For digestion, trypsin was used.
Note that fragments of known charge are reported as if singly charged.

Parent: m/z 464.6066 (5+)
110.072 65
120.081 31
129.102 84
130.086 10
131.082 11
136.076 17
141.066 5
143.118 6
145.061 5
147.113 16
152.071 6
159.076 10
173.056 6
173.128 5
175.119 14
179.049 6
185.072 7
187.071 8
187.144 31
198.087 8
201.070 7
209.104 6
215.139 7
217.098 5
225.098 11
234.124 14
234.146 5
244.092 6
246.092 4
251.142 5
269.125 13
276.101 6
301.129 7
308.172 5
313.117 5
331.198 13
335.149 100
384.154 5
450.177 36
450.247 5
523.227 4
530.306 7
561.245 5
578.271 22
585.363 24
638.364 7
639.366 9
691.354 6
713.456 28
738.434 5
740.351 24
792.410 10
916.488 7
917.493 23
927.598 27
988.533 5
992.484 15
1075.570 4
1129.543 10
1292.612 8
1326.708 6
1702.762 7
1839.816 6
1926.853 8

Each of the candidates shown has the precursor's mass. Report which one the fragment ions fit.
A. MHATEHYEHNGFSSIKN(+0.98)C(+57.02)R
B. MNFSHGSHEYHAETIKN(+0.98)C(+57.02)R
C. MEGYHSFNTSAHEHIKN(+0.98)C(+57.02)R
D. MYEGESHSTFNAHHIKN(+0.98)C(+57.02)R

B. Matched b and y fragment ions: 5 for A, 13 for B, 5 for C and 5 for D.

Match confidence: 99%
Peak assignments: 110.072 -> Imm-H | 120.081 -> Imm-F | 136.076 -> Imm-Y | 145.061 -> internal GS | 175.119 -> y_1 | 187.144 -> internal TI-CO | 209.104 -> internal HA | 215.139 -> internal TI | 225.098 -> internal SH | 246.092 -> b_2 | 301.129 -> internal YH | 335.149 -> y_2 | 450.177 -> y_3 | 561.245 -> y_4-NH3 | 578.271 -> y_4 | 691.354 -> y_5 | 792.410 -> y_6 | 992.484 -> y_8 | 1129.543 -> y_9 | 1292.612 -> y_10 | 1702.762 -> y_14 | 1839.816 -> y_15 | 1926.853 -> y_16